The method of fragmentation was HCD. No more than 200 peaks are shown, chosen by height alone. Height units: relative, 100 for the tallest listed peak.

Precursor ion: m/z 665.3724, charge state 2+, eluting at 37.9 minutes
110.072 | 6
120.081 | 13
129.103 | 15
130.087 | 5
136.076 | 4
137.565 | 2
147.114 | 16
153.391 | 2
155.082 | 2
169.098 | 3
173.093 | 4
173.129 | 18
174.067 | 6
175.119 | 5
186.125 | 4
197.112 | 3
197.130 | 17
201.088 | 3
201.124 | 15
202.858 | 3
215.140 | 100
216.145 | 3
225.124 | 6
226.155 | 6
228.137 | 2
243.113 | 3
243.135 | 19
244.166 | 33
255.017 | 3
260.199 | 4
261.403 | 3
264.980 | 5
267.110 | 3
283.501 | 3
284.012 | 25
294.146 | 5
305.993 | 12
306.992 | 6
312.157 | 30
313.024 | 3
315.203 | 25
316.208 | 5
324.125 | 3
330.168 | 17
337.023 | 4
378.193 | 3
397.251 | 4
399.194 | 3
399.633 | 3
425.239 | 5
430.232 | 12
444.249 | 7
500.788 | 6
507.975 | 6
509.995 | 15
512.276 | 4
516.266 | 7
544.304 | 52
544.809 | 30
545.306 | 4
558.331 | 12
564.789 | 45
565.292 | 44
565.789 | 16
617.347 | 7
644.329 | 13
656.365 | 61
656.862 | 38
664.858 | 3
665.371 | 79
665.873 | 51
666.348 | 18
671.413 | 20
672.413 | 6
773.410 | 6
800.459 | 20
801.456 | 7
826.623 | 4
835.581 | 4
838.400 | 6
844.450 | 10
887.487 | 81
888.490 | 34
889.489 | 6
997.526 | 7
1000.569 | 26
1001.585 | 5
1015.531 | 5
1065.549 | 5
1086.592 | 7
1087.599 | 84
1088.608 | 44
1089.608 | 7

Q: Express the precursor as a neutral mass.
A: With 1.00728 as the proton mass, (m/z − 1.00728) × 2 = 1328.730 Da.

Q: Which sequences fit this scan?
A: EISLSEIKDAPK (confidence 0.99)

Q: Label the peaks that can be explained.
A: [(147.11, "y1"), (244.17, "y2"), (315.20, "y3"), (430.23, "y4"), (558.33, "y5"), (671.41, "y6"), (800.46, "y7"), (887.49, "y8"), (444.25, "y8++"), (1000.57, "y9"), (500.79, "y9++"), (1087.60, "y10"), (544.30, "y10++"), (243.14, "b2"), (330.17, "b3"), (1015.53, "b9"), (129.10, "y1-H2O"), (130.09, "y1-NH3"), (226.16, "y2-H2O"), (225.12, "b2-H2O"), (312.16, "b3-H2O"), (425.24, "b4-H2O"), (512.28, "b5-H2O"), (997.53, "b9-H2O"), (215.14, "a2"), (656.37, "precursor-H2O++"), (665.37, "precursor++"), (169.10, "int AP"), (173.13, "int IS-CO"), (201.12, "int IS"), (216.15, "a2 M+1"), (316.21, "y3 M+1"), (544.81, "y10++ M+1"), (545.31, "y10++ M+2"), (656.86, "precursor-H2O++ M+1"), (665.87, "precursor++ M+1"), (672.41, "y6 M+1"), (801.46, "y7 M+1"), (888.49, "y8 M+1"), (889.49, "y8 M+2"), (1088.61, "y10 M+1"), (1089.61, "y10 M+2")]